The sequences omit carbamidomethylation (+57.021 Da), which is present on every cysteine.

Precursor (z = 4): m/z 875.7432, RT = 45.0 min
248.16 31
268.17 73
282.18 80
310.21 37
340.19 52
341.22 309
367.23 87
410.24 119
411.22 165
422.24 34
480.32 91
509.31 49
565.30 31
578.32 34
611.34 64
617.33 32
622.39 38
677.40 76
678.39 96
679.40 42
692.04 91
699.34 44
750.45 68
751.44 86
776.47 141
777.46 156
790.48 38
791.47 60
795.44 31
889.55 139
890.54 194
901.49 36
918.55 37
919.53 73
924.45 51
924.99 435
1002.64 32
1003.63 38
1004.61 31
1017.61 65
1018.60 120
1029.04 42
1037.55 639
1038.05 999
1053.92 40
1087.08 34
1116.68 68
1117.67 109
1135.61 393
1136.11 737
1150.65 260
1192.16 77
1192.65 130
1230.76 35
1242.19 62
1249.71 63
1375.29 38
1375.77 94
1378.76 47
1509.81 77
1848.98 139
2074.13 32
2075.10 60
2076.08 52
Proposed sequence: NILPLAQPAVVLPVPQ[Deamidated]PEIMEVPKAKDTVYTK (high, 90%); else NILPLAQ[Deamidated]PAVVLPVPQPEIMEVPKAKDTVYTK (very low, 5%)
Modifications: deamidation on Q16; Chemical formula: C162H267N37O46S; Mass error: +0.7 ppm; Bonds covered: 16 of 31; Taxon: Homo sapiens; Measured neutral mass: 3498.944 Da
Peak assignments for the first candidate:
y2 248.16
int. PAV 268.17
int. PLA 282.18
int. VLP 310.21
int. PEI 340.19
b3 341.22
int. PAVV 367.23
int. PLAQ 410.24
y3 411.22
int. PAVVL 480.32
y5 611.34
b6 622.39
int. PEIMEV 699.34
b7 750.45
y21 3+ 795.44
b9 918.55
y16 2+ 924.99
b10 1017.61
y18-H2O 2+ 1029.04
y18 2+ 1038.05
y29 3+ 1053.92
b11 1116.68
y20 2+ 1136.11
y10 1150.65
y21 2+ 1192.65
y22 2+ 1242.19
y11 1249.71
y25 2+ 1375.77
y12 1378.76
y13 1509.81
y16 1848.98
y18 2075.10

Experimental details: The analysed material came from Homo sapiens. Sample conditions: material: breast milk. Fragment ions were generated by HCD.